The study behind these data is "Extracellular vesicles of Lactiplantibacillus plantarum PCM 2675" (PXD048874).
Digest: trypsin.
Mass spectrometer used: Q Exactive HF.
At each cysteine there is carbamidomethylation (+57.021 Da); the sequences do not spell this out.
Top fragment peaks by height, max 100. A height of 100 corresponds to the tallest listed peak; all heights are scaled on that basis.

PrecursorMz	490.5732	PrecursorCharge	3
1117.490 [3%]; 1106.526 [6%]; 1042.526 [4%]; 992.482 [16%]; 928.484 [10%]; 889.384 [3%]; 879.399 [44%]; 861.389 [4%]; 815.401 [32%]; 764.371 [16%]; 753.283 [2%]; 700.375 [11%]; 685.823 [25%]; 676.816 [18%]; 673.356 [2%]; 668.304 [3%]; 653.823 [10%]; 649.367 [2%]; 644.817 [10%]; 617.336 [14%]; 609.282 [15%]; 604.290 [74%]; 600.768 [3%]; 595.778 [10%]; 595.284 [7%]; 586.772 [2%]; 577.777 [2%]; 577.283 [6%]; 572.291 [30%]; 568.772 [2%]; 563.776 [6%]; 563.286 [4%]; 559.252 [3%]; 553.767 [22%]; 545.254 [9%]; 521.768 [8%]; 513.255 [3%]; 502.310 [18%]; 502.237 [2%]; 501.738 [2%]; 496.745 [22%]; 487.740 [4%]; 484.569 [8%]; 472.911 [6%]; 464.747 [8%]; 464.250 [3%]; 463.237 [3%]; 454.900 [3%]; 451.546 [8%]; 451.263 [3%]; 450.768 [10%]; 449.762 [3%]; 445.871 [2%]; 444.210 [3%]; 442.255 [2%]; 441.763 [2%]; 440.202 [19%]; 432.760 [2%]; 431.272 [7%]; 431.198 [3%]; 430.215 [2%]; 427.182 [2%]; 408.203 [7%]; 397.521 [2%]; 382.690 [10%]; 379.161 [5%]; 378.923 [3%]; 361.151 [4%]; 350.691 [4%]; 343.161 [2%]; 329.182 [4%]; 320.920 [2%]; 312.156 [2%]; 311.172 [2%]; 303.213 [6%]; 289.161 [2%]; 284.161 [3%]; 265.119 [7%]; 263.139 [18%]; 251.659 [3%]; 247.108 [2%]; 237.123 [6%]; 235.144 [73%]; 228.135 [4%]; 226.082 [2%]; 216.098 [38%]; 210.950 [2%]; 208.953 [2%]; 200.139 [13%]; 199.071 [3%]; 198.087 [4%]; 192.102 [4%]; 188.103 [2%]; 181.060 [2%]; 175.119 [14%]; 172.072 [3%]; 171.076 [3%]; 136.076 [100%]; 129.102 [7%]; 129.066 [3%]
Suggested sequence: VYTNLDM[+15.9949]DAQKR
Confidence: weak, 50%
Could also be: VYTNIDM[+15.9949]DAQKR (weak, 50%)
Mass alone cannot separate the I and L versions.
Marked peaks for the leading candidate:
imm. Y	136.076
y_1	175.119
int(TN-CO)	188.103
int(TN-H2O)	198.087
int(NL-CO)	200.139
int(TN)	216.098
int(NL)	228.135
a_2	235.144
int(YT-CO)	237.123
int(YT-H2O)	247.108
y_4++	251.659
b_2	263.139
int(YT)	265.119
y_2	303.213
int(TNL-H2O)	311.172
int(TNL)	329.182
int(NLD)	343.161
y_6-CH4SO++	350.691
int(YTN-H2O)	361.151
int(YTN)	379.161
y_6++	382.690
y_7-CH4SO++	408.203
y_7-H2O++	431.198
y_3	431.272
y_7++	440.202
int(TNLD)	444.210
y_8-CH4SO++	464.747
precursor-H2O+++	484.569
y_8-H2O++	487.740
y_8++	496.745
y_4	502.310
y_9-CH4SO++	521.768
y_9-NH3++	545.254
y_9++	553.767
y_10-CH4SO++	572.291
y_10-H2O++	595.284
y_10-NH3++	595.778
y_10++	604.290
y_5	617.336
y_11-CH4SO++	653.823
y_11-H2O++	676.816
y_11++	685.823
y_6-CH4SO	700.375
y_6	764.371
y_7-CH4SO	815.401
y_7-H2O	861.389
y_7	879.399
y_8-CH4SO	928.484
y_8	992.482
y_9-CH4SO	1042.526
y_9	1106.526